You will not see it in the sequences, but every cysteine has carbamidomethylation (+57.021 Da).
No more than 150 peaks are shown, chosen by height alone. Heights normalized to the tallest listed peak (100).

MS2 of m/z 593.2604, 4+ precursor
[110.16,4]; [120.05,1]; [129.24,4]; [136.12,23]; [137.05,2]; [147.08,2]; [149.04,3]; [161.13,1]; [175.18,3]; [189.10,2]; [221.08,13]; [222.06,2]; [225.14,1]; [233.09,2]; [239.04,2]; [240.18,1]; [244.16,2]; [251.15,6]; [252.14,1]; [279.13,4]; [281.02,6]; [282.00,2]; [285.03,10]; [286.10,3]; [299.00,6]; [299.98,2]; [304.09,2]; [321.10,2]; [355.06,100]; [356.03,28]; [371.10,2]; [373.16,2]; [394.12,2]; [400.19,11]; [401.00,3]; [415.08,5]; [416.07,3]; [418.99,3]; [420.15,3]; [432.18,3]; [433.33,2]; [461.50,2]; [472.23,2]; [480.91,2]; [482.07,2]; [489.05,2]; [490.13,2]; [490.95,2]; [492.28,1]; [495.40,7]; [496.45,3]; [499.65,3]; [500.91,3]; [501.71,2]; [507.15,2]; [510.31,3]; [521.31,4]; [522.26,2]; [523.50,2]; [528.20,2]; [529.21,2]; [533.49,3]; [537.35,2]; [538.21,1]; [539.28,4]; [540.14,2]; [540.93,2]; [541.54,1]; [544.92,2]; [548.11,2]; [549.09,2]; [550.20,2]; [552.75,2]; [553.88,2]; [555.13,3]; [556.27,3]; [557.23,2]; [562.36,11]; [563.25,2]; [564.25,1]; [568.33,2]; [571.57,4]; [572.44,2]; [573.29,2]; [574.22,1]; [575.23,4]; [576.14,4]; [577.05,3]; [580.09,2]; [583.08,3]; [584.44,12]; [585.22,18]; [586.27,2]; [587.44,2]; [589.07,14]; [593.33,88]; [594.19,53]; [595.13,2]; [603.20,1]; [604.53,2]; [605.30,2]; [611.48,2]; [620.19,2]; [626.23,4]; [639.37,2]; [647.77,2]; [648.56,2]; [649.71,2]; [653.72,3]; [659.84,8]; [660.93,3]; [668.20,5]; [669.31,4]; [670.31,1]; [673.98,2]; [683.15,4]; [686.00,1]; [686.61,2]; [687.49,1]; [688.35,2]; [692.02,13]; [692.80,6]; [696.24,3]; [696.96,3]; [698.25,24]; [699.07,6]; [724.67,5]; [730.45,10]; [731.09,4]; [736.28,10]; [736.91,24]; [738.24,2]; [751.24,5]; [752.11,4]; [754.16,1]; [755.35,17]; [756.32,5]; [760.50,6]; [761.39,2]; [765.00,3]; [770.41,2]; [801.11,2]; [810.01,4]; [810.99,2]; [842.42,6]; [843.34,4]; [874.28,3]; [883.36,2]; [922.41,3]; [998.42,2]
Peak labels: 175.18 [y1 +R]; 521.31 [y5]; 755.35 [y7 +SF]; 842.42 [y8 +S]; 692.02 [y14++]; 659.84 [y19+++]; 698.25 [y20+++ +D]; 279.13 [b2 +YD]; 730.45 [y21-H2O+++]; 251.15 [a2]; 589.07 [precursor-H2O++++]; 110.16 [imm(H)]; 136.12 [imm(Y)]; 522.26 [y5 13C]; 756.32 [y7 13C]; 843.34 [y8 13C]
Putative IDs:
  YDDTEKVHSSGGDHSSFTSGTR (prob. 0.99)
Modified residues: none
Backbone bonds with an ion: 7 of 21
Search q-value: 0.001
Protein: Zinc finger protein 318 (Znf318, Q99PP2)
Species: Mus musculus

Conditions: Organism: Mus musculus. The study asks how the piRNA-guided protein MIWI2 directs de novo DNA methylation of young transposable elements in male foetal germ cells. Anti-HA affinity purifications from foetal testes of mice carrying HA-tagged SPOCD1 were compared with the same purification from wild-type testes to find SPOCD1-associated proteins, with lysates treated with benzonase. The sample: material: foetal testis; time: embryonic day 16.5; genotype: Spocd1 HA-tagged (Spocd1HA/+); treatment: benzonase; extract: anti-HA immunoprecipitation. The protease used was trypsin. The instrument in this experiment was Orbitrap Fusion Lumos; ions were fragmented by HCD. Fragment masses are of low resolution, good to about 0.5 m/z.